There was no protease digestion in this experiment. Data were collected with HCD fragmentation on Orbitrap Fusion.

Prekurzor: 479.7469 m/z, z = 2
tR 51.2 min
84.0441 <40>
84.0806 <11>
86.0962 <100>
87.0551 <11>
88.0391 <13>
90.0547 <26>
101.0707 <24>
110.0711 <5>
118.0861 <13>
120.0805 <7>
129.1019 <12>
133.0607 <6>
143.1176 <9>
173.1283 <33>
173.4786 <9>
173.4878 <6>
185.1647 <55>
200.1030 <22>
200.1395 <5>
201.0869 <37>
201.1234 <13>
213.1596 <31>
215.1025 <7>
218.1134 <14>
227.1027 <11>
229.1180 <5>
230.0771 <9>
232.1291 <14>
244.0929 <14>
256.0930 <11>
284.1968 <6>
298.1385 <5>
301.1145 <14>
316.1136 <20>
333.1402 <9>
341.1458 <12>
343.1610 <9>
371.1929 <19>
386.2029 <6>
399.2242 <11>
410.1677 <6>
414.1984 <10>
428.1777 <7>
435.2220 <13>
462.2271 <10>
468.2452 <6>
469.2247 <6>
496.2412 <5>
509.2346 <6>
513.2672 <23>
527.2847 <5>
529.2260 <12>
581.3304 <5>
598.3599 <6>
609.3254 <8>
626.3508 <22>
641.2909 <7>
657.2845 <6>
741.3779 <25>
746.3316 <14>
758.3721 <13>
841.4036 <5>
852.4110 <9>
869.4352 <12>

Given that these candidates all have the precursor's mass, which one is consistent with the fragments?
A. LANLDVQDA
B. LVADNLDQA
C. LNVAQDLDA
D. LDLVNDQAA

The answer is LVADNLDQA, option B. The matched b and y ions number 5 for A, 11 for B, 2 for C and 3 for D.

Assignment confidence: confident
Fragment annotation: 90.0547 -> y1 +A, 218.1134 -> y2 +Q, 333.1402 -> y3 +D, 746.3316 -> y7, 213.1596 -> b2 +LV, 284.1968 -> b3 +A, 399.2242 -> b4 +D, 513.2672 -> b5 +N, 626.3508 -> b6 +L, 741.3779 -> b7 +D, 869.4352 -> b8 +Q, 200.1030 -> y2-H2O, 201.0869 -> y2-NH3, 316.1136 -> y3-NH3, 657.2845 -> y6-H2O, 496.2412 -> b5-NH3, 609.3254 -> b6-NH3, 852.4110 -> b8-NH3, 185.1647 -> a2, 598.3599 -> a6, 201.1234 -> internal LD-CO, 229.1180 -> internal LD, 230.0771 -> internal DN, 244.0929 -> internal DQ, 301.1145 -> internal ADN, 343.1610 -> internal DNL, 414.1984 -> internal ADNL, 84.0441 -> Imm-Q-NH3, 86.0962 -> Imm-L/I, 87.0551 -> Imm-N, 88.0391 -> Imm-D, 101.0707 -> Imm-Q